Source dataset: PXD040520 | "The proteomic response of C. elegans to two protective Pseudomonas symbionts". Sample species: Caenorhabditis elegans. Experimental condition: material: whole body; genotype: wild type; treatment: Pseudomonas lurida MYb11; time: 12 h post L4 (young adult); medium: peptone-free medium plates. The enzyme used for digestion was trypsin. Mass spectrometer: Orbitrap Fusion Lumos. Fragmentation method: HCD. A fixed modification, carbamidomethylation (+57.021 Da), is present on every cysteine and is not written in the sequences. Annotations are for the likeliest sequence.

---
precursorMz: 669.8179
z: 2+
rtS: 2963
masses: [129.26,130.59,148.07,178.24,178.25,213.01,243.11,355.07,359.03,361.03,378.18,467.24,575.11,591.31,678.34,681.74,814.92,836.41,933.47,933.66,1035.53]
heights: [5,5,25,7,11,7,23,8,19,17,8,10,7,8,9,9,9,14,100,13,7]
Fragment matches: 591.31 -> y5, 678.34 -> y6 +S, 836.41 -> y8 +SA, 933.47 -> y9 +P, 467.24 -> y9^2, 243.11 -> b3 +GAN
Peptide call: GANYPSASTSEVR
Confidence: 0.90
Modifications: none
Theoretical neutral mass: 1337.6212 Da
Mass error: +0.1 ppm
Bonds covered: 5 of 12
Organism: Caenorhabditis elegans
Measured neutral mass: 1337.621 Da